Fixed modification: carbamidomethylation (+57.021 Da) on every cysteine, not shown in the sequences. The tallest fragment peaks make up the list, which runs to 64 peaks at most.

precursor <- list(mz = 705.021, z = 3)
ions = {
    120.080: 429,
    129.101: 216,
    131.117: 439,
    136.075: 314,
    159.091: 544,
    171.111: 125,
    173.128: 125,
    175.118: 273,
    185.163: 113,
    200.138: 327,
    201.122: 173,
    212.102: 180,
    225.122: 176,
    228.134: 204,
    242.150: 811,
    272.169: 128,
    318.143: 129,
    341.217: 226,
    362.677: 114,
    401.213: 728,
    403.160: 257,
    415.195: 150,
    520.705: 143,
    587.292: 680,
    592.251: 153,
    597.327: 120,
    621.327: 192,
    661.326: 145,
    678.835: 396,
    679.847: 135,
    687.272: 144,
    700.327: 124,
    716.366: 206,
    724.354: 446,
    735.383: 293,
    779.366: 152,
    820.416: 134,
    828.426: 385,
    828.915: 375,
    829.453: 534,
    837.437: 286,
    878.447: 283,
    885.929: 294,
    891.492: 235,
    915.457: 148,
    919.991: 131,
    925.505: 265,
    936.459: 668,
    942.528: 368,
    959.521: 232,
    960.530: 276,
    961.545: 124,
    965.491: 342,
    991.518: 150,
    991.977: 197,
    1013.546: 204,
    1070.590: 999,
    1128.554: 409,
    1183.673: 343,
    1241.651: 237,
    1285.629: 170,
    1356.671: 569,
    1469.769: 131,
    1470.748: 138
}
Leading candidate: LQTDWIDLYQLHWPER
Reliability: 99%
Mods: none
Chemical formula: C99H141N25O27
Backbone bonds with an ion: 13 of 15
Fragment assignments: 242.150 [b2], 401.213 [y3], 587.292 [y4], 936.459 [y14++], 1356.671 [y10], 159.091 [imm W], 724.354 [y5], 1128.554 [y8], 678.835 [y10++], 828.426 [y12++], 965.491 [y7], 136.075 [imm Y], 885.929 [y13++], 735.383 [y11++], 837.437 [y6], 175.118 [y1], 403.160 [TDW internal], 1241.651 [y9], 991.977 [y15-NH3++], 621.327 [y9++], 225.122 [b2-NH3], 415.195 [DWI internal], 820.416 [y6-NH3], 1469.769 [y11], 362.677 [y5++]

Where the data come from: Peptides were generated by digestion with trypsin. The spectra come from LTQ Orbitrap Elite, and fragmentation was by HCD.